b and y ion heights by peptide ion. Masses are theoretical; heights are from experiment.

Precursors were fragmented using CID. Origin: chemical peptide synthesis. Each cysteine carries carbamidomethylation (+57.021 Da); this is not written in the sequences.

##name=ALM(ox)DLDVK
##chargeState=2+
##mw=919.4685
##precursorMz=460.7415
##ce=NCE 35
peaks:
147.113|3 (y1);185.128|24 (b2);246.181|37 (y2);332.164|11 (b3);361.208|11 (y3);368.681|24 (y6 2+);425.223|21 (y7 2+);447.191|5 (b4)
474.292|3 (y4);560.275|11 (b5);589.319|39 (y5);675.302|39 (b6);736.355|100 (y6);774.370|5 (b7)

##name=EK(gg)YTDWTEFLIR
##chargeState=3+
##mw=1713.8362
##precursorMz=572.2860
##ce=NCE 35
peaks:
175.119|9 (y1);274.681|5 (y4 2+);288.203|35 (y2);339.203|7 (y5 2+);372.188|6 (b2);389.727|28 (y6 2+);401.287|37 (y3);469.206|8 (b6 2+)
482.766|22 (y7 2+);519.730|28 (b7 2+);535.251|4 (b3);540.280|6 (y8 2+);548.355|100 (y4);584.251|21 (b8 2+);590.803|2 (y9 2+);636.299|3 (b4)
657.786|30 (b9 2+);672.335|6 (y10 2+);677.398|66 (y5);714.328|20 (b10 2+);751.326|11 (b5);770.870|11 (b11 2+);778.446|25 (y6);793.404|4 (y11 2+)
937.405|11 (b6);964.525|2 (y7);1038.453|6 (b7);1167.495|3 (b8)

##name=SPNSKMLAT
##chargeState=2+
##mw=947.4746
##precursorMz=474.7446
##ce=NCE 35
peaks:
185.092|11 (b2);191.103|12 (y2);282.165|2 (y5 2+);299.135|2 (b3);304.187|17 (y3);323.155|1 (b6 2+);379.697|4 (b7 2+);382.702|13 (y7 2+)
386.167|5 (b4);415.215|100 (b8 2+);431.229|39 (y8 2+);435.227|8 (y4);514.262|7 (b5);563.322|8 (y5);645.302|31 (b6);650.354|14 (y6)
758.387|34 (b7);764.397|24 (y7);829.424|83 (b8)

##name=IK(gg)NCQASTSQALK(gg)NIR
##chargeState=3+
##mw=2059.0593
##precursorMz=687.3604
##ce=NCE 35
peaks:
235.640|3 (b3 2+);288.203|10 (y2);315.655|9 (b4 2+);322.696|5 (y4 2+);356.229|24 (b2);379.684|9 (b5 2+);402.246|56 (y3);415.203|21 (b6 2+)
458.719|9 (b7 2+);470.272|29 (b3);478.785|12 (y7 2+);509.243|18 (b8 2+);522.301|15 (y8 2+);552.759|8 (b9 2+);572.825|41 (y9 2+);616.788|56 (b10 2+)
630.303|73 (b4);644.384|97 (y4);651.860|49 (y11 2+);652.307|47 (b11 2+);708.849|9 (b12 2+);715.889|19 (y12 2+);757.468|81 (y5);758.361|42 (b5)
795.904|23 (y13 2+);828.505|77 (y6);829.398|100 (b6);852.926|95 (y14 2+);886.939|17 (b14 2+);916.431|28 (b7);943.481|47 (b15 2+);956.564|37 (y7)
973.995|17 (y15 2+);1017.478|18 (b8);1043.596|22 (y8);1104.510|4 (b9);1144.643|13 (y9);1231.675|4 (y10);1232.569|9 (b10);1302.712|3 (y11)
1303.606|5 (b11);1416.690|3 (b12)

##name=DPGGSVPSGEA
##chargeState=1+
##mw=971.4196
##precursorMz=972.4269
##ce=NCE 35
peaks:
414.162|3 (b5);460.204|100 (y5);513.230|36 (b6);559.272|7 (y6);646.304|2 (y7);697.315|3 (b8);703.326|1 (y8);754.337|7 (b9)
760.347|12 (y9);857.400|7 (y10);883.379|44 (b10)